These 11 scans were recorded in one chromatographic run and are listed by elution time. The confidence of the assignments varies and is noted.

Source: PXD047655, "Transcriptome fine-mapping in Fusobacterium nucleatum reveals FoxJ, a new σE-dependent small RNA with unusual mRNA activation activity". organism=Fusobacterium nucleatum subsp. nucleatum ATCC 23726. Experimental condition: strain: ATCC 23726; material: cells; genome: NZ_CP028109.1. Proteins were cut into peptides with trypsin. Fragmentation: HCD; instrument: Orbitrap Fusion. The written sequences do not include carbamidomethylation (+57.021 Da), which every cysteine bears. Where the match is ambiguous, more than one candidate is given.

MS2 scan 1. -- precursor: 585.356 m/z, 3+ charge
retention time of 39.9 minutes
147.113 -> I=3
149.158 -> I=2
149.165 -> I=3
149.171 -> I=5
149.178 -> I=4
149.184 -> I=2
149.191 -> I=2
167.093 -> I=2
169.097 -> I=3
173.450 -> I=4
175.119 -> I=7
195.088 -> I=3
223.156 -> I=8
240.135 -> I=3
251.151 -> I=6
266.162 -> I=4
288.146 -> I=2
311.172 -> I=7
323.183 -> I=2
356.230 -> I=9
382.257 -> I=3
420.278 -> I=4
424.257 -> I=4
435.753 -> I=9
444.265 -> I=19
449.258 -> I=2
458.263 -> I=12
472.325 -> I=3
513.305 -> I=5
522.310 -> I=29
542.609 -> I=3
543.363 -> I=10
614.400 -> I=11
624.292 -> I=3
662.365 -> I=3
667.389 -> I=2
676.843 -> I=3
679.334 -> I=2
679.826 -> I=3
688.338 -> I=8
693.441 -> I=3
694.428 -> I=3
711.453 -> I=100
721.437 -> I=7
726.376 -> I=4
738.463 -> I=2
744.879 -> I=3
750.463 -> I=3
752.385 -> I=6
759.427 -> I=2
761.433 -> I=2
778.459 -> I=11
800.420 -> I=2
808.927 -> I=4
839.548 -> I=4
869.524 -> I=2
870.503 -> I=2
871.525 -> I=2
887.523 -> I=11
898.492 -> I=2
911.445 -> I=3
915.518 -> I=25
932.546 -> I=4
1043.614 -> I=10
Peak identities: 175.119 = y1, 472.325 = y4, 543.363 = y5, 614.400 = y6, 711.453 = y7, 356.230 = y7(2+), 839.548 = y8, 420.278 = y8(2+), 382.257 = b3, 721.437 = b6, 778.459 = b7, 915.518 = b8, 458.263 = b8(2+), 1043.614 = b9, 522.310 = b9(2+), 694.428 = y7-NH3, 761.433 = b7-NH3, 898.492 = b8-NH3, 449.258 = b8-H2O(2+), 513.305 = b9-H2O(2+), 693.441 = a6, 750.463 = a7, 887.523 = a8, 167.093 = int GH-CO, 169.097 = int PA, 195.088 = int GH, 240.135 = int PAA, 266.162 = int HK, 311.172 = int PAAA, 323.183 = int GHK, 424.257 = int PAAAI, 662.365 = int PIEGHK
Best hit: KPRPIEGHKPAAAILR
Conf.: 0.99

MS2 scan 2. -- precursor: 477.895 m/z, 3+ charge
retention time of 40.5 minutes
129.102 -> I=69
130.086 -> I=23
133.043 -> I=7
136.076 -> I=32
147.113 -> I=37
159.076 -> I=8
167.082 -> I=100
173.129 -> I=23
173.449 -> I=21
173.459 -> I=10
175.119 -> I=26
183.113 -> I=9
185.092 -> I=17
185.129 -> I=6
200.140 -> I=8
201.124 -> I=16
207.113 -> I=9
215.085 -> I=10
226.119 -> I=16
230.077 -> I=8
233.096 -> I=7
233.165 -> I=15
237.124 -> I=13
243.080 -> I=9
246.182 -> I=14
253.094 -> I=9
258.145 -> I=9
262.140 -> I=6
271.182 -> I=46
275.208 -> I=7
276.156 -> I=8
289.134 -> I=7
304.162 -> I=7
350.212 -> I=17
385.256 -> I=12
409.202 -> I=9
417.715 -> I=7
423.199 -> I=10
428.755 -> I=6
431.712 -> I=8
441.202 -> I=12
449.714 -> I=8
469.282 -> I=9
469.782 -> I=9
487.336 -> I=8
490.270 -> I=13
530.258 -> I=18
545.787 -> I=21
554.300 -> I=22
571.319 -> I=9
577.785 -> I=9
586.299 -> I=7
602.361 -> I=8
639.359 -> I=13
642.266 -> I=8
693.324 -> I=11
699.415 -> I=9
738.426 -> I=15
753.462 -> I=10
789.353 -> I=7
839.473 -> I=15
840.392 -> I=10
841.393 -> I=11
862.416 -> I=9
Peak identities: 147.113 = y1, 246.182 = y2, 586.299 = y9(2+), 129.102 = y1-H2O, 130.086 = y1-NH3, 554.300 = y9-CH4SO(2+), 577.785 = y9-NH3(2+), 243.080 = b2-H2O, 642.266 = b5-H2O, 233.096 = a2
Best hit: EMQDRIEM[Oxidation]HVK
Conf.: 0.90

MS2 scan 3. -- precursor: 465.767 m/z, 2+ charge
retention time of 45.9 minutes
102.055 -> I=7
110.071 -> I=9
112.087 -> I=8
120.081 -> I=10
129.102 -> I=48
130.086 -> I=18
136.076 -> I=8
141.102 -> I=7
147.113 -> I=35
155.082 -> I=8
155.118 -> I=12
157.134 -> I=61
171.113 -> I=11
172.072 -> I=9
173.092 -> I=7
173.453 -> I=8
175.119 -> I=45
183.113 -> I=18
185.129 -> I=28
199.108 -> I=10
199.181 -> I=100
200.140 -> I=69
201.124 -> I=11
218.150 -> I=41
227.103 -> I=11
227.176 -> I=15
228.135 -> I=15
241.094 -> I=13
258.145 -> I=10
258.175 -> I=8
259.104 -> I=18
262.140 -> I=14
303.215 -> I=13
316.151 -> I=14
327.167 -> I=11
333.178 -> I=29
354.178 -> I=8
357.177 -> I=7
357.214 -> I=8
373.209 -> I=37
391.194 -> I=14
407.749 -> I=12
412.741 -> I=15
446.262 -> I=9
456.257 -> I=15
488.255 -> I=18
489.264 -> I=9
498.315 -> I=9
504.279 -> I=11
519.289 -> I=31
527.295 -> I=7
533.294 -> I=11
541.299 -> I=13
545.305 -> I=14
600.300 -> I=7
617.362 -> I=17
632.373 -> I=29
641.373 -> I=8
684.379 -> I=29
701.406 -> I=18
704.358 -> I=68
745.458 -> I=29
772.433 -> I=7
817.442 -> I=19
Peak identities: 147.113 = y1, 218.150 = y2, 333.178 = y3, 446.262 = y4, 533.294 = y5, 704.358 = y7, 817.442 = y8, 227.176 = b2, 129.102 = y1-H2O, 130.086 = y1-NH3, 200.140 = y2-H2O, 201.124 = y2-NH3, 316.151 = y3-NH3, 258.145 = y5-H2O(2+), 199.181 = a2, 241.094 = int GNS-H2O, 259.104 = int GNS
Best hit: IIGNSLDAK
Conf.: 0.99

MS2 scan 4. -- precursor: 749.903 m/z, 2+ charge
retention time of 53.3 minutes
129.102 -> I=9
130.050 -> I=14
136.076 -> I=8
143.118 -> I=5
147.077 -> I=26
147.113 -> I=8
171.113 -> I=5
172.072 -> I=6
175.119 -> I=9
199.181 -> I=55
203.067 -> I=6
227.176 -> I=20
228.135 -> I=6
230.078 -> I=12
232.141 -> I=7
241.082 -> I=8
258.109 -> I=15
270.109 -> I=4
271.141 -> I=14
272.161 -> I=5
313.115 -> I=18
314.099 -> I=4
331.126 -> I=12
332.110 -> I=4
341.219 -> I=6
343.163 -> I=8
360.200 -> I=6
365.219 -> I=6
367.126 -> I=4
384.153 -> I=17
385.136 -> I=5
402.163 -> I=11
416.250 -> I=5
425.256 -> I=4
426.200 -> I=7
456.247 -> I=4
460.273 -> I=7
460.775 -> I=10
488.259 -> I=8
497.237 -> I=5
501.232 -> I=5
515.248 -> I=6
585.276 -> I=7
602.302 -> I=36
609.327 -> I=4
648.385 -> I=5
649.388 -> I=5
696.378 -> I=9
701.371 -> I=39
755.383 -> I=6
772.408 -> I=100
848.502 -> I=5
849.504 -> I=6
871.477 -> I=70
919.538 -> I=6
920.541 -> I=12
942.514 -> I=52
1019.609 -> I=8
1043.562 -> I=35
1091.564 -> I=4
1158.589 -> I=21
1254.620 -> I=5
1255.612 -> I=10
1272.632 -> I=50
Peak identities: 175.119 = y1, 232.141 = y2, 360.200 = y3, 488.259 = y4, 602.302 = y5, 701.371 = y6, 772.408 = y7, 871.477 = y8, 942.514 = y9, 1043.562 = y10, 1158.589 = y11, 1272.632 = y12, 227.176 = b2, 341.219 = b3, 456.247 = b4, 585.276 = y5-NH3, 755.383 = y7-NH3, 1254.620 = y12-H2O, 1255.612 = y12-NH3, 199.181 = a2, 143.118 = int AV-CO, 171.113 = int AV, 228.135 = int IN, 230.078 = int ND, 272.161 = int TAV, 313.115 = int NDT-H2O, 331.126 = int NDT, 343.163 = int IND, 402.163 = int NDTA
Best hit: IINDTAVAVNQQGR
Conf.: 0.99

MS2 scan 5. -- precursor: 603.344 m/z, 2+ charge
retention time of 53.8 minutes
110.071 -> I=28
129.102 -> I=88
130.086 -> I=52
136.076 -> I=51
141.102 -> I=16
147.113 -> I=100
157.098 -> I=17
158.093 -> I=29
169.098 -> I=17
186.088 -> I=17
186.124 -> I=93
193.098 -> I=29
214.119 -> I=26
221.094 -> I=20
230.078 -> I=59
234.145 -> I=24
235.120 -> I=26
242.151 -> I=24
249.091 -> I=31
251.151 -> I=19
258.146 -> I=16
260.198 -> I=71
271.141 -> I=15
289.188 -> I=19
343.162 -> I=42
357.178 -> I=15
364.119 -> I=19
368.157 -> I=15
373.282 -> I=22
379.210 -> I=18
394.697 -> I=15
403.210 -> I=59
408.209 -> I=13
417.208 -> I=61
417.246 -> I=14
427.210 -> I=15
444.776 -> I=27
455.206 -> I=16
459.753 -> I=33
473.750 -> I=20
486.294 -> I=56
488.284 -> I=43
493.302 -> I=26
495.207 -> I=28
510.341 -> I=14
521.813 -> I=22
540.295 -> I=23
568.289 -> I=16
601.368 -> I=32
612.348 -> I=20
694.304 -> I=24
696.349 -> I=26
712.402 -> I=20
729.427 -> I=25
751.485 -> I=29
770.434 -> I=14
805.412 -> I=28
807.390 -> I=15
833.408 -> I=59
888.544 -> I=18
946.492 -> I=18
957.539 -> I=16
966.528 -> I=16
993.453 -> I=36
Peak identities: 147.113 = y1, 260.198 = y2, 373.282 = y3, 510.341 = y4, 751.485 = y6, 888.544 = y7, 444.776 = y7(2+), 493.302 = y8(2+), 521.813 = y9(2+), 221.094 = b2, 455.206 = b4, 568.289 = b5, 696.349 = b6, 833.408 = b7, 417.208 = b7(2+), 946.492 = b8, 473.750 = b8(2+), 129.102 = y1-H2O, 130.086 = y1-NH3, 193.098 = a2, 427.210 = a4, 540.295 = a5, 805.412 = a7, 379.210 = int HIQ, 110.071 = immonium H, 136.076 = immonium Y
Best hit: YGPHIQHLLK
Conf.: 0.99
Probable co-eluting peptide: M[Oxidation]TDIQIAQAAK (2+), giving 249.091 = b2, 289.188 = y3, 364.119 = b3, 417.246 = y4, 488.284 = y5, 601.368 = y6, 729.427 = y7, 957.539 = y9

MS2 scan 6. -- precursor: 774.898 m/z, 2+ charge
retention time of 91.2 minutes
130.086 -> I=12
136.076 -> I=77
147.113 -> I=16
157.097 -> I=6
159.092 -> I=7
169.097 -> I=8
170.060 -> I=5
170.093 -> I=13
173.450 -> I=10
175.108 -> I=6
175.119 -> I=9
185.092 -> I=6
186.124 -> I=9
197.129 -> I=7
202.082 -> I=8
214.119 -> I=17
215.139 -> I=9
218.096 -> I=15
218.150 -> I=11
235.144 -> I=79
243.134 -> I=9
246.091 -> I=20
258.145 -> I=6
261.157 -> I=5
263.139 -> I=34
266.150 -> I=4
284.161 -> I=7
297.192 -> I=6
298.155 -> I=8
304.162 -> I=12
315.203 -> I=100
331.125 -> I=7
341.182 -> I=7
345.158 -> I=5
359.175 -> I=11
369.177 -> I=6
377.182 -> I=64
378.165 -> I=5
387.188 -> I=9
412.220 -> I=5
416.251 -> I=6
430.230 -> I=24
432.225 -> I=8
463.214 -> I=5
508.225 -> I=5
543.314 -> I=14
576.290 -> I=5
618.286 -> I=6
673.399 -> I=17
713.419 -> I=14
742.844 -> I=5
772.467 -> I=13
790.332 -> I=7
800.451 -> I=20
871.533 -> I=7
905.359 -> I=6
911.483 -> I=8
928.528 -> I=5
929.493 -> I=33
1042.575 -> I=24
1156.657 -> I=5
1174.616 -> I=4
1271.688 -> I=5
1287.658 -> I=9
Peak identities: 147.113 = y1, 261.157 = y2, 463.214 = y4, 202.082 = b2, 331.125 = b3, 130.086 = y1-NH3
Best hit: NSELSVIETISDNK
Conf.: 0.70
Probable co-eluting peptide: YVNMIESGIIDPAK (2+), giving 218.150 = y2, 263.139 = b2, 315.203 = y3, 377.182 = b3, 430.230 = y4, 508.225 = b4, 543.314 = y5, 713.419 = y7, 800.451 = y8, 929.493 = y9, 1042.575 = y10, 1287.658 = y12

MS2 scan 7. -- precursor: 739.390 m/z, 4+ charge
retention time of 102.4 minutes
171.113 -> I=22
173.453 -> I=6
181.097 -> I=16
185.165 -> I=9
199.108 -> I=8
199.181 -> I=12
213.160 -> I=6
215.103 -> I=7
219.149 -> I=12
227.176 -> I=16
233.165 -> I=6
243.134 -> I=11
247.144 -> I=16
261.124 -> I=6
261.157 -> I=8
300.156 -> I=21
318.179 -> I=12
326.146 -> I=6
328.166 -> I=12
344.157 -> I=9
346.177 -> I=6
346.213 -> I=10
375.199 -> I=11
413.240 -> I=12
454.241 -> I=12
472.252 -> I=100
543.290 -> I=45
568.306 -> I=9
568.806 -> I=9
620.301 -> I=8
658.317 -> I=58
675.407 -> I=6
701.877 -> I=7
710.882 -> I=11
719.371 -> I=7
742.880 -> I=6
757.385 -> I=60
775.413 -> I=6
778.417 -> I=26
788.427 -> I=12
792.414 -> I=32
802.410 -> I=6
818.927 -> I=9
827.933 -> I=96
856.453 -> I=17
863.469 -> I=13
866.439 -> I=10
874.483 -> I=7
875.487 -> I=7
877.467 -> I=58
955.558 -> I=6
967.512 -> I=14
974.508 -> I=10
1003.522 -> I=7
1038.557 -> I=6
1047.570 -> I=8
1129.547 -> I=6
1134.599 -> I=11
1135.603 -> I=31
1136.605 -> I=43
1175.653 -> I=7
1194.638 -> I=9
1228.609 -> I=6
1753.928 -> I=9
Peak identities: 261.157 = y3, 318.179 = y4, 375.199 = y5, 472.252 = y6, 543.290 = y7, 658.317 = y8, 757.385 = y9, 856.453 = y10, 1003.522 = y11, 171.113 = b2, 300.156 = b3, 413.240 = b4, 1175.653 = b11, 710.882 = b14(2+), 792.414 = b15(2+), 827.933 = b16(2+), 1753.928 = b17, 877.467 = b17(2+), 701.877 = b14-H2O(2+), 818.927 = b16-H2O(2+), 967.512 = b19-H2O(2+), 181.097 = int PT-H2O, 199.108 = int PT, 199.181 = int II-CO, 215.103 = int VD, 219.149 = int FV-CO, 227.176 = int II, 243.134 = int IE, 247.144 = int FV, 326.146 = int HTS, 328.166 = int PTF-H2O, 346.177 = int PTF, 346.213 = int FVV
Best hit: GIEIIEGLRGHTSGYAVPTFVVDAPGGGGK
Conf.: 0.99

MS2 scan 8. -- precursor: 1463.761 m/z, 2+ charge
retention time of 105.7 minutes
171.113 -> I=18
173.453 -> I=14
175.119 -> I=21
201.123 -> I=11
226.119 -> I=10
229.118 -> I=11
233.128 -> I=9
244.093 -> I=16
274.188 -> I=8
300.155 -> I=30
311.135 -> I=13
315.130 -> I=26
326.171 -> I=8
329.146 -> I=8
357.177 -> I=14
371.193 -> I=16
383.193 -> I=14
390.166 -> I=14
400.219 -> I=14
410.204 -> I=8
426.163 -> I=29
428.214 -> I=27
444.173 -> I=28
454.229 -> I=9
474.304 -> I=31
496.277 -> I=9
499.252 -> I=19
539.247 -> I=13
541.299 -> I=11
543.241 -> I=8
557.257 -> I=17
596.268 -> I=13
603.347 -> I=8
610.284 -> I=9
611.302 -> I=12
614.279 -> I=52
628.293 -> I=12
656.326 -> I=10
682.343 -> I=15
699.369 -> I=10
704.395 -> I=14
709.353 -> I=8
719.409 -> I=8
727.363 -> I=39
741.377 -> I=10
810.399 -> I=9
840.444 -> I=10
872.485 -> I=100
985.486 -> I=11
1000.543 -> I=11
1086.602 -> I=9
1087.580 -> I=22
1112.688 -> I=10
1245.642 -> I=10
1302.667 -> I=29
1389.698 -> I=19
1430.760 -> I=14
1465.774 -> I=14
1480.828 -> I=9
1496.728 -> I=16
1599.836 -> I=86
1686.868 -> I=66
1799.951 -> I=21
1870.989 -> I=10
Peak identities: 175.119 = y1, 274.188 = y2, 474.304 = y4, 603.347 = y5, 704.395 = y6, 872.485 = y8, 1000.543 = y9, 1087.580 = y10, 1245.642 = y12, 1302.667 = y13, 1389.698 = y14, 1599.836 = y16, 1686.868 = y17, 1799.951 = y18, 1870.989 = y19, 171.113 = b2, 300.155 = b3, 371.193 = b4, 428.214 = b5, 499.252 = b6, 614.279 = b7, 727.363 = b8, 840.444 = b9, 410.204 = b5-H2O, 596.268 = b7-H2O, 709.353 = b8-H2O, 400.219 = a5, 699.369 = a8, 201.123 = int IS, 226.119 = int QP, 229.118 = int VE, 244.093 = int GAD, 315.130 = int AGAD, 329.146 = int EAGA, 357.177 = int VEAG
Best hit: AVEAGADIIDTAISPLSGGTSQPATESIVR
Conf.: 0.99

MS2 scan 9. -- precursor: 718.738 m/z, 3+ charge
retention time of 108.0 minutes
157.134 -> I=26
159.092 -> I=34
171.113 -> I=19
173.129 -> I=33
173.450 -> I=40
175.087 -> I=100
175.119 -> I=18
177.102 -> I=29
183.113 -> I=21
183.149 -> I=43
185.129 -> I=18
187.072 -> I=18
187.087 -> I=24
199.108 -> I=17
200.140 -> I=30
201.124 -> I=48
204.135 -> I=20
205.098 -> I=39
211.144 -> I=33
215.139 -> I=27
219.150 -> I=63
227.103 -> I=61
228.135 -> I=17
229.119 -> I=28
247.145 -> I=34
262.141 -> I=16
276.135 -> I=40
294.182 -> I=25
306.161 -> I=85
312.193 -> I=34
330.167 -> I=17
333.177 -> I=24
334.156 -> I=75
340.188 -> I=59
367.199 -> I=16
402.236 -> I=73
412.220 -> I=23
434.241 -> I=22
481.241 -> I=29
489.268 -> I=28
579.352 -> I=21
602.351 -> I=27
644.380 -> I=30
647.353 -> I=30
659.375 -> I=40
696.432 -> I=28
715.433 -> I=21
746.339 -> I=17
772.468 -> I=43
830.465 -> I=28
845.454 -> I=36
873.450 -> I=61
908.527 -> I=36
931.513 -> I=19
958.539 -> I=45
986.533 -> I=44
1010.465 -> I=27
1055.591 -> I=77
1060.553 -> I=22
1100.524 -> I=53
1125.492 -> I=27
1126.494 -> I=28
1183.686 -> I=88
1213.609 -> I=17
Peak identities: 434.241 = y3, 644.380 = y5, 845.454 = y7, 958.539 = y8, 1055.591 = y9, 647.353 = b6, 873.450 = b8, 986.533 = b9, 159.092 = immonium W
Best hit: KLANGYPEIIPLSNPITWK
Conf.: 0.90

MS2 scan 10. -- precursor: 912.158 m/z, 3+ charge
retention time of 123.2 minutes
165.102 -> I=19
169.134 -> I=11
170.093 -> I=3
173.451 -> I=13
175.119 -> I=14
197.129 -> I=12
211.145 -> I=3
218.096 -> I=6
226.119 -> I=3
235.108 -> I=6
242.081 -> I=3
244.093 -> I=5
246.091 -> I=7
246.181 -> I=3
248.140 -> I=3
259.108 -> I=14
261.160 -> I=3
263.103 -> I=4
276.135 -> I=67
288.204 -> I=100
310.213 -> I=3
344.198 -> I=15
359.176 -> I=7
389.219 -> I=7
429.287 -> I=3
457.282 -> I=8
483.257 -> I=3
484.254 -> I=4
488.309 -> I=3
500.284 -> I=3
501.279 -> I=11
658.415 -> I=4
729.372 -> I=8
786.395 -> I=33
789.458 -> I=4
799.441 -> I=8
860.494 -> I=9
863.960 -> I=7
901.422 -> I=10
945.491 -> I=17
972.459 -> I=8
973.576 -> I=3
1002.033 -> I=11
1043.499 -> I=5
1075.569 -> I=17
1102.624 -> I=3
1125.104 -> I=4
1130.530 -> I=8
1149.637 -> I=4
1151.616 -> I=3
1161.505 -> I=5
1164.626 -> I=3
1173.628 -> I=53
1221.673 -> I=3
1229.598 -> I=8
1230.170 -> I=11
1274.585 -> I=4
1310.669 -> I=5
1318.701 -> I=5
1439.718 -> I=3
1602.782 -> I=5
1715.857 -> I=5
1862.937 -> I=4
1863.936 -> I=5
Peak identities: 175.119 = y1, 288.204 = y2, 500.284 = y4, 799.441 = y15(2+), 863.960 = y16(2+), 945.491 = y17(2+), 1002.033 = y18(2+), 1075.569 = y19(2+), 1125.104 = y20(2+), 1173.628 = y21(2+), 1230.170 = y22(2+), 276.135 = b2, 389.219 = b3, 483.257 = y4-NH3, 1149.637 = y10-NH3, 1164.626 = y21-H2O(2+), 259.108 = b2-NH3, 248.140 = a2, 169.134 = int PV-CO, 197.129 = int PV, 211.145 = int LP, 261.160 = int FL, 310.213 = int LPV, 344.198 = int PVF, 457.282 = int LPVF
Best hit: FQLPVFLYESTATAPNRVSLPDIR
Conf.: 0.90

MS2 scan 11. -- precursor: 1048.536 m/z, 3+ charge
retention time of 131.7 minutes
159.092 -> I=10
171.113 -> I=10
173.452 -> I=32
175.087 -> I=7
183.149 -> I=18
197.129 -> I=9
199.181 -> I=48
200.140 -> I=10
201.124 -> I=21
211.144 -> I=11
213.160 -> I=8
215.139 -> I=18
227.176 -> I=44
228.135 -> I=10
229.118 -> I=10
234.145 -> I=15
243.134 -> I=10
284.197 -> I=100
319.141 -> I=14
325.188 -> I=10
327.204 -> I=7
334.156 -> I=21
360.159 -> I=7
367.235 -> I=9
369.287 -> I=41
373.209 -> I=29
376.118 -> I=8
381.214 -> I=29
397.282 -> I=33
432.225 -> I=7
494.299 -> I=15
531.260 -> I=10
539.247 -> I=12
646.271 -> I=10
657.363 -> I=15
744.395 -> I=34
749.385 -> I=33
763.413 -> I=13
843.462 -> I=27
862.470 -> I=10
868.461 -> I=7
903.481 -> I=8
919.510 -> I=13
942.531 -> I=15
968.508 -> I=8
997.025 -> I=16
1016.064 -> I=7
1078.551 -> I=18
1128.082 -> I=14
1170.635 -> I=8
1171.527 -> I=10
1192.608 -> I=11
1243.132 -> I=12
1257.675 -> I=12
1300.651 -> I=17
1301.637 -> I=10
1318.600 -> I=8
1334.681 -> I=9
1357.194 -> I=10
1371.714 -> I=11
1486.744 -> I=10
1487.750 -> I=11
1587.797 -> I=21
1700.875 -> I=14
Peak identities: 763.413 = y7, 919.510 = y8, 968.508 = y17(2+), 997.025 = y18(2+), 1078.551 = y19(2+), 1128.082 = y20(2+), 1192.608 = y21(2+), 1243.132 = y22(2+), 319.141 = b3, 432.225 = b4, 159.092 = immonium W
Best hit: GFNILNTEVYGGPILSTWFDRPLSFSGR
Conf.: 0.90